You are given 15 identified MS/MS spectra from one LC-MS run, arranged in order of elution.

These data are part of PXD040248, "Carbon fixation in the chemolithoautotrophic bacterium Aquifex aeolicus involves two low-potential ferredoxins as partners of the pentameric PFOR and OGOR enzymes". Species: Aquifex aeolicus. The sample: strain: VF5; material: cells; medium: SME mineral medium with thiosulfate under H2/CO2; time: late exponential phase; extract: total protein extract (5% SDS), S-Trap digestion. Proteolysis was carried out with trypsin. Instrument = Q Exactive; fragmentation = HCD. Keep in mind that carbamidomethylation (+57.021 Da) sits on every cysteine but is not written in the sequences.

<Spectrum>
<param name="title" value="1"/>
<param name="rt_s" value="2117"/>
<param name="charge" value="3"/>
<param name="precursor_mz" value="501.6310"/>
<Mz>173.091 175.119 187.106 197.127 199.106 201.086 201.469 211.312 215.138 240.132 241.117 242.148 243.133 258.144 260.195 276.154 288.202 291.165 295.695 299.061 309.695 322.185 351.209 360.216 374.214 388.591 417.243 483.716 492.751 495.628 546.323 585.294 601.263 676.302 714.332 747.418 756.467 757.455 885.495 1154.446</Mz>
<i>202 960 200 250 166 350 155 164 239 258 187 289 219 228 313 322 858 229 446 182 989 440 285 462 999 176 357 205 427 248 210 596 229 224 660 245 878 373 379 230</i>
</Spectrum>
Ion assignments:
260.195	y2+
309.695	b5++
374.214	b6++
495.628	precursor-H2O+++
546.323	y5+
747.418	b6+
756.467	y7+
885.495	y8+
Possible sequences:
1. RKPVHEPLQTGIK	0.90
Precursor mass error: -1.1 ppm
Intensity explained: 29%
Stretches of unproven order: R1-H5, P7-L8, Q9-G11, I12-K13

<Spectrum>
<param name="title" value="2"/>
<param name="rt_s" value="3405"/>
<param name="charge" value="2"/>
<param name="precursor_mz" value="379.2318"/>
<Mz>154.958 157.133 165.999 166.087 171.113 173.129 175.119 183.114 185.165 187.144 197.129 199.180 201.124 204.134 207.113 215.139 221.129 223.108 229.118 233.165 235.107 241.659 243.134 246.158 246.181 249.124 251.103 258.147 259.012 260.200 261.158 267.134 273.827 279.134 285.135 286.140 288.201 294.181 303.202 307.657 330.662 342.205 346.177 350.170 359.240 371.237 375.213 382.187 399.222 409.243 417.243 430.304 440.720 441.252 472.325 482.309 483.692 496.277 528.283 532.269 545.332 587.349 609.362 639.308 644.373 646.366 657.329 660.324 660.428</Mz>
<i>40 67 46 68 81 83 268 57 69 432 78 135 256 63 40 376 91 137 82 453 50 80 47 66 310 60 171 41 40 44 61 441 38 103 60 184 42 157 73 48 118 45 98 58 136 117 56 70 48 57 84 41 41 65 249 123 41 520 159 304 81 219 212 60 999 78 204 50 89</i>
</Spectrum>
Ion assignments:
171.113	b2+
175.119	y1+
246.158	y2+
258.147	a3+
286.140	b3+
294.181	y5++
342.205	internal DIL
359.240	y3+
399.222	b4+
472.325	y4+
587.349	y5+
644.373	y6+
Possible sequences:
1. IGDILAR	0.99
Precursor mass error: -0.4 ppm
Intensity explained: 26%
Stretches of unproven order: none

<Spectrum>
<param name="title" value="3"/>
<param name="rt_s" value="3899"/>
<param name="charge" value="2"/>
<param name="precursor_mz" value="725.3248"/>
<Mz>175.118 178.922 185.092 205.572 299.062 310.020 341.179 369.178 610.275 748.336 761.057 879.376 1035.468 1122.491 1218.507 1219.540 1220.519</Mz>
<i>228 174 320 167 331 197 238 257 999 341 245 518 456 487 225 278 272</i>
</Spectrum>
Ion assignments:
185.092	internal PS
341.179	internal PSGV
610.275	y11++
748.336	y6+
879.376	y7+
1035.468	y9+
1122.491	y10+
1219.540	y11+
Possible sequences:
1. ETPSGVMEVEDEK	0.90
Precursor mass error: +0.7 ppm
Intensity explained: 63%
Stretches of unproven order: E1-T2, G5-V6, E8-K13

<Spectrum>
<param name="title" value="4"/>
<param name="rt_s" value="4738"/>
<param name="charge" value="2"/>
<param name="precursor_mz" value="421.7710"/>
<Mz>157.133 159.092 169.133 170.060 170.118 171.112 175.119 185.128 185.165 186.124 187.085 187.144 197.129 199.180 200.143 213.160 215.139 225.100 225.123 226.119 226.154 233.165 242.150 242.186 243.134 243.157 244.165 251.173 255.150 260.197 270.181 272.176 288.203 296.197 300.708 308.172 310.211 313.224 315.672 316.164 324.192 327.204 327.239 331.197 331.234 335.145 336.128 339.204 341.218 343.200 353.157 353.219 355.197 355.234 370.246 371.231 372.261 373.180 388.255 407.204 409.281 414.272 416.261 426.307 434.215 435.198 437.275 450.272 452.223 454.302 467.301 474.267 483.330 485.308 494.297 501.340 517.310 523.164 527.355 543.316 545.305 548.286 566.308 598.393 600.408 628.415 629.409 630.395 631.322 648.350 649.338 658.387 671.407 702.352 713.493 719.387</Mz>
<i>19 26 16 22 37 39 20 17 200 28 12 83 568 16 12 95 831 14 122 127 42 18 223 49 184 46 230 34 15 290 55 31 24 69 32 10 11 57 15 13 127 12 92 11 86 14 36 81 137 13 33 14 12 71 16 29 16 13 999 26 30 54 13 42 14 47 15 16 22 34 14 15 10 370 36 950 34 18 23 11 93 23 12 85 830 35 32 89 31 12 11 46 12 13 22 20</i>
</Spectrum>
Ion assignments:
157.133	internal AL-CO
171.112	internal LG
185.128	internal AL
185.165	internal IV-CO
213.160	internal IV
215.139	a2+
225.123	b2-H2O+
242.150	internal LGA
242.186	y2-H2O+
243.134	b2+
251.173	y5++
260.197	y2+
270.181	internal VLG
300.708	y6++
313.224	y3-H2O+
324.192	b3-H2O+
331.234	y3+
341.218	internal VLGA
355.234	internal LGAL
370.246	y4-H2O+
371.231	y4-NH3+
388.255	y4+
437.275	b4-H2O+
494.297	b5-H2O+
501.340	y5+
600.408	y6+
713.493	y7+
Possible sequences:
1. EIVLGALK	0.99
Precursor mass error: +0.2 ppm
Intensity explained: 64%
Stretches of unproven order: L7-K8
Apparently also in the isolation window: QSHVLTAIGIPK (3+, m/z 421.92): y2+ 244.165, b3+ 353.157, y4+ 414.272, b4+ 452.223, y5+ 527.355, y6+ 598.393

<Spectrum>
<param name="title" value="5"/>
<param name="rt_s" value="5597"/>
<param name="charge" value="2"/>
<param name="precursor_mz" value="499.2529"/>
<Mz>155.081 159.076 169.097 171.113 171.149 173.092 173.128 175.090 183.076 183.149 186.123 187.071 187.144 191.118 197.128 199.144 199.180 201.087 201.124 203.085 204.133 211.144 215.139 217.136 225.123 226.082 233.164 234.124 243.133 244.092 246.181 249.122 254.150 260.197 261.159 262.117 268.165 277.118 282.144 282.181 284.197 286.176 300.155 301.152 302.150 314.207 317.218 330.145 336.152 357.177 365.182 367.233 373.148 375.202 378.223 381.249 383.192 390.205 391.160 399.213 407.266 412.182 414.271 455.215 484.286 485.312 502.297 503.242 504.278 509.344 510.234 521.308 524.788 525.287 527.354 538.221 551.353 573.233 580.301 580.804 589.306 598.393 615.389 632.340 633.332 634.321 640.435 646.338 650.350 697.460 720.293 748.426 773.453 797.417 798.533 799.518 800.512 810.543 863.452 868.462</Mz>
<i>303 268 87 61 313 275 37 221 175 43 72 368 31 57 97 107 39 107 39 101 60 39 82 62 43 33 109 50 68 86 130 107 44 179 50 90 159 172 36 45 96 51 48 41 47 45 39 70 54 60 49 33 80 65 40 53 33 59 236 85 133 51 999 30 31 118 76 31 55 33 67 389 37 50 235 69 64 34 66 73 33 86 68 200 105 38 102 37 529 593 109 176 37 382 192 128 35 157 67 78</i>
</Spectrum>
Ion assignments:
173.092	a2+
183.076	b2-H2O+
201.087	b2+
260.197	y2+
261.159	y4++
330.145	b3-H2O+
373.148	internal FEN-H2O
375.202	internal NFI
390.205	y6-H2O++
391.160	internal FEN
399.213	y6++
407.266	y3+
504.278	y4-NH3+
521.308	y4+
573.233	b5-H2O+
632.340	y5-H2O+
650.350	y5+
720.293	b6-H2O+
797.417	y6+
868.462	y7+
Possible sequences:
1. EAFENFIK	0.99
Precursor mass error: -0.4 ppm
Intensity explained: 29%
Stretches of unproven order: I7-K8
Apparently also in the isolation window: GELGIIPAVK (2+, m/z 498.81): b2+ 187.071, y2+ 246.181, b3+ 300.155, y3+ 317.218, b4+ 357.177, y4+ 414.271, y5+ 527.354, y6+ 640.435, y7+ 697.460, y8+ 810.543

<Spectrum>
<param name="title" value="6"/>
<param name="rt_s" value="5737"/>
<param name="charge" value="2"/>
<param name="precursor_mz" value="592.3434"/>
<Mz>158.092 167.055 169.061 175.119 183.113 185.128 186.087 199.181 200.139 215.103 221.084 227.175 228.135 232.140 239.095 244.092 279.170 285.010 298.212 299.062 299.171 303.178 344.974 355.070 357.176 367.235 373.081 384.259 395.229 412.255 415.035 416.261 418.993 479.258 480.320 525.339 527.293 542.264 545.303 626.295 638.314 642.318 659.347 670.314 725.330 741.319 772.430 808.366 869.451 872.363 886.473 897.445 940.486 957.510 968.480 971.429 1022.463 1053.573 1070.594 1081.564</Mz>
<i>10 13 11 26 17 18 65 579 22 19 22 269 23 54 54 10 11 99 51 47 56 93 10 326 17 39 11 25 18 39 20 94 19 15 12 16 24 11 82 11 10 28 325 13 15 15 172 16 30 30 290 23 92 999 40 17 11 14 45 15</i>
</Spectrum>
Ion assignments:
158.092	y1-NH3+
175.119	y1+
185.128	internal IA
186.087	internal AN
199.181	a2+
200.139	internal NL-CO
227.175	b2+
228.135	internal NL
232.140	y2+
244.092	internal NE
298.212	b3+
299.171	internal IAN
303.178	y3+
357.176	internal LNE
384.259	a4+
395.229	b4-NH3+
412.255	b4+
416.261	y4+
479.258	y9++
525.339	b5+
527.293	y5-H2O+
545.303	y5+
642.318	y6-NH3+
659.347	y6+
772.430	y7+
869.451	y8-NH3+
886.473	y8+
940.486	y9-NH3+
957.510	y9+
1053.573	y10-NH3+
1070.594	y10+
Possible sequences:
1. LIANLNEIAGR	0.99
Precursor mass error: +0.1 ppm
Intensity explained: 79%
Stretches of unproven order: none

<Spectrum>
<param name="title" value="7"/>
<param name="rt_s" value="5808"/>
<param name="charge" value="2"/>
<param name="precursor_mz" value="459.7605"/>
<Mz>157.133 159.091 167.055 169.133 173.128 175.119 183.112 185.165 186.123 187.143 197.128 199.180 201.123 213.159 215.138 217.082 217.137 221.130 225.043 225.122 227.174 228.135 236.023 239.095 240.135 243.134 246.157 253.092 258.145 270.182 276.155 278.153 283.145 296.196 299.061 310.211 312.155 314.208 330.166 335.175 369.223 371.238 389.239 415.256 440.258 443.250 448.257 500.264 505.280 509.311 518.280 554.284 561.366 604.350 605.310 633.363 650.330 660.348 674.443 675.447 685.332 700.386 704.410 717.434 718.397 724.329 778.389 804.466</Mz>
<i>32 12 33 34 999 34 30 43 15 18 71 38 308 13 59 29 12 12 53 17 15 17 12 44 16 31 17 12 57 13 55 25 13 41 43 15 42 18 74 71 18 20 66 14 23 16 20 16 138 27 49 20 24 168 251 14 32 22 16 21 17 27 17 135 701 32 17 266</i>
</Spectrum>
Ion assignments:
173.128	a2+
183.112	b2-H2O+
199.180	internal LL-CO
201.123	b2+
215.138	internal EL-CO
217.082	internal SE
225.122	internal EL-H2O
227.174	internal LL
243.134	internal EL
258.145	y2-H2O+
276.155	y2+
296.196	b3-H2O+
312.155	internal LSE-H2O
314.208	b3+
330.166	internal LSE
389.239	y3+
443.250	internal LLSE
500.264	y4-H2O+
518.280	y4+
605.310	y5+
700.386	y6-H2O+
718.397	y6+
Possible sequences:
1. SLLSELEK	0.99
Precursor mass error: -0.6 ppm
Intensity explained: 63%
Stretches of unproven order: S1-L2, E7-K8

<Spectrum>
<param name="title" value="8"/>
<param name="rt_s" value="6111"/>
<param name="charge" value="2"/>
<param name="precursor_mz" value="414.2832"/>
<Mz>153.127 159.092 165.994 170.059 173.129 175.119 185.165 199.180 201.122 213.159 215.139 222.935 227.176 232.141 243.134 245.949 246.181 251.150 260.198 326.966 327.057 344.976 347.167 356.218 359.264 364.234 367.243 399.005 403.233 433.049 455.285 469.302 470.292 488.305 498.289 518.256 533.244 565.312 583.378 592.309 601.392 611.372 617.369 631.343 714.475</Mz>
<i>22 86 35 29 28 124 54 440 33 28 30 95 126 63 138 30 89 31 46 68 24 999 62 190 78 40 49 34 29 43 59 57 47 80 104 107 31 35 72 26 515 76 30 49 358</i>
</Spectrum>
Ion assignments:
199.180	a2+
227.176	b2+
246.181	y2+
356.218	internal LLE
359.264	y3+
455.285	internal LELV
469.302	b4+
470.292	y4-H2O+
488.305	y4+
583.378	y5-H2O+
601.392	y5+
714.475	y6+
Possible sequences:
1. ILLELVK	0.99
Precursor mass error: -1.1 ppm
Intensity explained: 44%
Stretches of unproven order: V6-K7

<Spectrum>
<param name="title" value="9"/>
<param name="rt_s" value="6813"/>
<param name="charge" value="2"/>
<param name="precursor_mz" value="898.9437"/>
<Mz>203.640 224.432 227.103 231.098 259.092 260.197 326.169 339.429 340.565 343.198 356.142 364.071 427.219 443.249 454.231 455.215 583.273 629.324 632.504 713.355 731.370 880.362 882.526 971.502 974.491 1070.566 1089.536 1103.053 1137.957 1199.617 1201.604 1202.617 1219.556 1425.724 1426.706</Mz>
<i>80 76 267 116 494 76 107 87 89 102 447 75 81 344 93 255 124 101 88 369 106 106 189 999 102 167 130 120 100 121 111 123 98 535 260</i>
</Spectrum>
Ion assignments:
227.103	internal PE
231.098	a2+
259.092	b2+
260.197	y2+
326.169	internal EVP
454.231	internal EVPQ
455.215	internal PEEV
583.273	internal PQEVE
713.355	y12++
971.502	y8+
1070.566	y9+
1199.617	y10+
1425.724	y12+
Possible sequences:
1. EEIPEEVPQEVEEIK	0.90
Precursor mass error: +0.1 ppm
Intensity explained: 55%
Stretches of unproven order: P4-E5, P8-E13, I14-K15

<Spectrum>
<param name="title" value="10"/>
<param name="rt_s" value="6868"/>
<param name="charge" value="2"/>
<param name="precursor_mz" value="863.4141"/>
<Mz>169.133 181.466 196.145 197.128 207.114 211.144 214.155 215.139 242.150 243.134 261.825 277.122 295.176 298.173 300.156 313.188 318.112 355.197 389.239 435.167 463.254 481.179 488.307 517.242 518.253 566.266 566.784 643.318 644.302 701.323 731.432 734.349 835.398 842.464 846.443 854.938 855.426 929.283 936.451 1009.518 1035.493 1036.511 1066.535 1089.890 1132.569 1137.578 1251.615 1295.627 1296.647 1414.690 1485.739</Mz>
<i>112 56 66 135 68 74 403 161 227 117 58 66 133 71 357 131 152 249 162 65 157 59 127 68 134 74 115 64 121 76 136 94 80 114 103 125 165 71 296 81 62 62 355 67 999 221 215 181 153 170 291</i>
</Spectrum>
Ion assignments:
215.139	a2+
243.134	b2+
300.156	b3+
318.112	internal EGM
566.784	y11++
734.349	y7+
835.398	y8+
936.451	y9+
1132.569	y11+
1295.627	y12+
Possible sequences:
1. LEGMYPVTTGMNIGDK	0.99
Precursor mass error: +1.3 ppm
Intensity explained: 32%
Stretches of unproven order: L1-E2, P6-V7, G10-K16
Apparently also in the isolation window: QIAYNAGYDGSVVLEK (2+, m/z 863.94): b2+ 242.150, b3+ 313.188, y3+ 389.239, y4+ 488.307, y7+ 731.432, y9+ 1009.518, y10+ 1066.535, y11+ 1137.578, y12+ 1251.615, y13+ 1414.690

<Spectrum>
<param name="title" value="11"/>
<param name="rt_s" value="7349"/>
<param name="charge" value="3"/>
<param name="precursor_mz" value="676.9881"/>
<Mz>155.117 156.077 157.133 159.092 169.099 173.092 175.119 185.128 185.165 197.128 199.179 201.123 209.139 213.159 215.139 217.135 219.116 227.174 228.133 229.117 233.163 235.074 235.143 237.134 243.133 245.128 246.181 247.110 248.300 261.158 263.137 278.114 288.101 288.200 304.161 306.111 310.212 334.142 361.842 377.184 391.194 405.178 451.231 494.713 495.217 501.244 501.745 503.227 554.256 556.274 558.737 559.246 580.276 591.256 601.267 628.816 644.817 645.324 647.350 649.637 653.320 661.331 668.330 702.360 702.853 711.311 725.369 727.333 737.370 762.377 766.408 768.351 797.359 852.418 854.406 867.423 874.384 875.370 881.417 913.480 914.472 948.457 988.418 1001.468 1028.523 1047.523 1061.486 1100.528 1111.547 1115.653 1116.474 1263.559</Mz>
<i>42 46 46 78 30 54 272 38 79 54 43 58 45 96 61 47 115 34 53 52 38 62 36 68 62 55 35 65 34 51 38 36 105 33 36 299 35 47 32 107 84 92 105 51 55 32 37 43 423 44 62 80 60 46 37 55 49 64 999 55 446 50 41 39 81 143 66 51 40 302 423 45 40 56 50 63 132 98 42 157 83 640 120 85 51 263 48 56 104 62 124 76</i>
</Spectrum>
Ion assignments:
157.133	a2+
175.119	y1+
185.128	b2+
391.194	y3+
451.231	b4+
494.713	b8++
495.217	b8++ isotope
554.256	y4+
558.737	b9++
580.276	b5+
653.320	y5+
711.311	b6+
766.408	y6+
874.384	b7+
913.480	y7+
988.418	b8+
1116.474	b9+
1263.559	b10+
Possible sequences:
1. LAEHEMYNQFLVYTDR	0.99
Precursor mass error: +0.7 ppm
Intensity explained: 31%
Stretches of unproven order: L1-A2, E3-H4, T14-D15

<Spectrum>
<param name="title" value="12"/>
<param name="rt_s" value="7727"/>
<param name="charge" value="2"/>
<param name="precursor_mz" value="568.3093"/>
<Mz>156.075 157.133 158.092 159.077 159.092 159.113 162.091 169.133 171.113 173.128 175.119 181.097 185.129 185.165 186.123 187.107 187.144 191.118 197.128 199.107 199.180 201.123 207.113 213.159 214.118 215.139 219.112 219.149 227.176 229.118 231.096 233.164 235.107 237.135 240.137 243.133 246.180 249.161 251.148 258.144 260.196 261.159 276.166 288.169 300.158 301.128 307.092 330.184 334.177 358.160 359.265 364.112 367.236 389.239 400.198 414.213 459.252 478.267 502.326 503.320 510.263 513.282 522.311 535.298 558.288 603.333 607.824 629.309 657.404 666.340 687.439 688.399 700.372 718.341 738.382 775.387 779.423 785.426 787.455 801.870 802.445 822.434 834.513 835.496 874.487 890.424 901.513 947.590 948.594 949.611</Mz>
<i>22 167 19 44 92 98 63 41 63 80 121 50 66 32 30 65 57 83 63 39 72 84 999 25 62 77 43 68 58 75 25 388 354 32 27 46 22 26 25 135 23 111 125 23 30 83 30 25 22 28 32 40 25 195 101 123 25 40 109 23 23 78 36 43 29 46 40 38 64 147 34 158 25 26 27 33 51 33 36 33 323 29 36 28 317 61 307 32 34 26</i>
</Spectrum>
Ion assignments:
159.092	immonium W
207.113	a2+
235.107	b2+
258.144	y2-H2O+
334.177	b3+
389.239	y3+
400.198	internal VNW
414.213	internal NWI
502.326	y4+
513.282	internal VNWI
688.399	y5+
802.445	y6+
901.513	y7+
Possible sequences:
1. SFVNWIIEK	0.99
Precursor mass error: -2.9 ppm
Intensity explained: 41%
Stretches of unproven order: S1-F2, I7-K9

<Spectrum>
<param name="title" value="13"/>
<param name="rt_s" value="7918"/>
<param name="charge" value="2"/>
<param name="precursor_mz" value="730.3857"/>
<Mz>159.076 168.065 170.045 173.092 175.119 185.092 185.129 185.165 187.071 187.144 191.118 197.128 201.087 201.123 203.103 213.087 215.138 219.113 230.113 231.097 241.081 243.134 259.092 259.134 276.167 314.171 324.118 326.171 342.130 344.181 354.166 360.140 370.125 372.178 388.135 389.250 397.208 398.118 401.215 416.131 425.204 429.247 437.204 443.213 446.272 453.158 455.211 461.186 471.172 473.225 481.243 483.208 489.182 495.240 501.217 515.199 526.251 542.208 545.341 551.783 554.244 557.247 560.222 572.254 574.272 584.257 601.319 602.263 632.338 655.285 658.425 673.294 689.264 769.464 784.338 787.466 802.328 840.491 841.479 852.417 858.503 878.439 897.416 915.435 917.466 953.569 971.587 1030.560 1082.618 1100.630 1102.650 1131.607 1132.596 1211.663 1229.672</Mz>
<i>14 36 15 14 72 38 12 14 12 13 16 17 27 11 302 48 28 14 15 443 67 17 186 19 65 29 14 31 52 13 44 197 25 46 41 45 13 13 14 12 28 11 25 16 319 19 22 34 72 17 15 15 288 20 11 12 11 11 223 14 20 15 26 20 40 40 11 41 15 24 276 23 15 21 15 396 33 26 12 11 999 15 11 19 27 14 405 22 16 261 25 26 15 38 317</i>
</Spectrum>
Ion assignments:
173.092	internal AE-CO
175.119	y1+
185.129	internal IA
187.144	internal LT-CO
197.128	internal LT-H2O
201.087	internal AE
203.103	a2+
213.087	b2-H2O+
215.138	internal LT
231.097	b2+
241.081	internal EE-H2O
243.134	internal EI
259.092	internal EE
276.167	y2+
314.171	internal EIA
342.130	b3-H2O+
354.166	internal EEI-H2O
360.140	b3+
370.125	internal EEE-H2O
372.178	internal EEI
388.135	internal EEE
389.250	y3+
429.247	y4-NH3+
443.213	internal EEIA
446.272	y4+
461.186	a4+
471.172	b4-H2O+
489.182	b4+
501.217	internal EEEI
545.341	y5+
574.272	a5+
584.257	b5-H2O+
602.263	b5+
658.425	y6+
784.338	b7-H2O+
787.466	y7+
840.491	y8-H2O+
841.479	y8-NH3+
858.503	y8+
897.416	b8-H2O+
915.435	b8+
953.569	y9-H2O+
971.587	y9+
1082.618	y10-H2O+
1100.630	y10+
1211.663	y11-H2O+
1229.672	y11+
Possible sequences:
1. TEEEIAELVGLTR	0.99
Precursor mass error: +0.2 ppm
Intensity explained: 86%
Stretches of unproven order: T1-E2

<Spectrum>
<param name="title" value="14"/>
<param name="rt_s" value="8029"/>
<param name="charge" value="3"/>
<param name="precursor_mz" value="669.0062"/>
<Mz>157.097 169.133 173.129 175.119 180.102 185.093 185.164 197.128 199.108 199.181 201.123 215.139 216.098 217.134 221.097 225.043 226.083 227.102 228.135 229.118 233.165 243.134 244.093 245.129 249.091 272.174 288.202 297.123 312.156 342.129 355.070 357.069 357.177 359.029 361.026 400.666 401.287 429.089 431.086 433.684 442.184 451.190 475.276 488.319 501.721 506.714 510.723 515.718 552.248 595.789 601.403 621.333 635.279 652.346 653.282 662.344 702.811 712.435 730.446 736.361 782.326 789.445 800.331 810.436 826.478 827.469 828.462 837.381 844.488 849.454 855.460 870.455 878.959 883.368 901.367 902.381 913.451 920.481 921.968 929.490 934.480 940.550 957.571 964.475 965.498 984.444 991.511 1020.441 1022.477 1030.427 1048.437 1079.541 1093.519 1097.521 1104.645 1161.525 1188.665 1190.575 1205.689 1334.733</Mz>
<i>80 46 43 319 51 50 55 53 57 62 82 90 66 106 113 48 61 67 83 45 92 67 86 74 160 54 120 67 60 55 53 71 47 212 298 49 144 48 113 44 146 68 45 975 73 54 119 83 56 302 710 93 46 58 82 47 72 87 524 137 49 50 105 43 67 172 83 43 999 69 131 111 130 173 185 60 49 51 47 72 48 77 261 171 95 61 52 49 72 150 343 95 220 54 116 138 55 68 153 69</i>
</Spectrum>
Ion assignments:
173.129	internal LS-CO
175.119	y1+
185.093	b2-CH4SO+
201.123	internal LS
215.139	internal EL-CO
216.098	internal NE-CO
221.097	a2+
226.083	internal NE-H2O
228.135	internal LN
229.118	internal LD
243.134	internal EL
244.093	internal NE
249.091	b2+
288.202	y2+
357.177	internal LNE
400.666	b7++
401.287	y3+
442.184	b8-H2O++
451.190	b8++
488.319	y4+
515.718	b9-H2O++
601.403	y5+
702.811	b12++
712.435	y6-H2O+
730.446	y6+
800.331	b7+
826.478	y7-H2O+
827.469	y7-NH3+
844.488	y7+
870.455	y15-NH3++
878.959	y15++
883.368	b8-H2O+
901.367	b8+
920.481	y16-H2O++
929.490	y16++
940.550	y8-NH3+
957.571	y8+
984.444	b9-CH4SO+
1020.441	a9+
1030.427	b9-H2O+
1048.437	b9+
1097.521	b10-CH4SO+
1104.645	y9+
1161.525	b10+
1188.665	y10-NH3+
1205.689	y10+
1334.733	y11+
Possible sequences:
1. M[Oxidation]TGLDHETFLNELSLLR	0.99
Precursor mass error: -0.9 ppm
Intensity explained: 64%
Stretches of unproven order: G3-H6

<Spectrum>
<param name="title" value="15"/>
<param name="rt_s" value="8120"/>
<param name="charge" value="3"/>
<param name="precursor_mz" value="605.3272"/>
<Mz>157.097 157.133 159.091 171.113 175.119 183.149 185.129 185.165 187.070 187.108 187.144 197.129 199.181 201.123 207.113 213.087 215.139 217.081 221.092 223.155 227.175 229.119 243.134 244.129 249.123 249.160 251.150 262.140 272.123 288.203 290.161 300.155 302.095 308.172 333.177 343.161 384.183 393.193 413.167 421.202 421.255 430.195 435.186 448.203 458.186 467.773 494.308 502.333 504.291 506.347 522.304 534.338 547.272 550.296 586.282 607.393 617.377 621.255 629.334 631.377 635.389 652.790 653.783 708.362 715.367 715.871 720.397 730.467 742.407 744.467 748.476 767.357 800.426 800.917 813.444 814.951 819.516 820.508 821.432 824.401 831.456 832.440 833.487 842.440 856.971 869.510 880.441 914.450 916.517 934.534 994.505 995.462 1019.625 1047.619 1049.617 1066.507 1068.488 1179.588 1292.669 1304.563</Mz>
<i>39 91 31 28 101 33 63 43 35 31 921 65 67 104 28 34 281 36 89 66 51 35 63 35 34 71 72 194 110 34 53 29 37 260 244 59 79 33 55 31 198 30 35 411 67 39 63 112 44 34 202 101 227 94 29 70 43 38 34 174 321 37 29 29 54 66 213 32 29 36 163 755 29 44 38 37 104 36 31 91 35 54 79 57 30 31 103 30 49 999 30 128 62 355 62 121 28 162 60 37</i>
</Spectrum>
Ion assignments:
157.097	internal GV
157.133	internal LA-CO
171.113	internal LG
185.129	internal LA
187.070	internal AD
187.144	a2+
197.129	b2-H2O+
199.181	internal IL-CO
201.123	internal DL-CO
215.139	b2+
221.092	internal YG
223.155	internal LH-CO
227.175	internal IL
229.119	internal DL
244.129	y2-H2O+
251.150	internal LH
262.140	y2+
272.123	internal GVD
300.155	internal LAD
308.172	internal GLH
333.177	y3+
343.161	internal GVDA
384.183	y7++
421.255	internal LGLH
430.195	y4-H2O+
435.186	internal YGVD
448.203	y4+
467.773	b9++
494.308	a5+
504.291	b5-H2O+
522.304	b5+
547.272	y5+
586.282	y6-H2O+
607.393	a6+
617.377	b6-H2O+
635.389	b6+
715.367	y13++
715.871	y13++ isotope
730.467	b7-H2O+
748.476	b7+
767.357	y7+
800.426	y15++
819.516	b8+
856.971	y16++
880.441	y8+
916.517	b9-H2O+
934.534	b9+
995.462	y9+
1019.625	a10+
1047.619	b10+
1066.507	y10+
1179.588	y11+
1292.669	y12+
Possible sequences:
1. TLGLHILADLYGVDADK	0.99
Precursor mass error: -1.3 ppm
Intensity explained: 76%
Stretches of unproven order: G3-L4, Y11-G12, D16-K17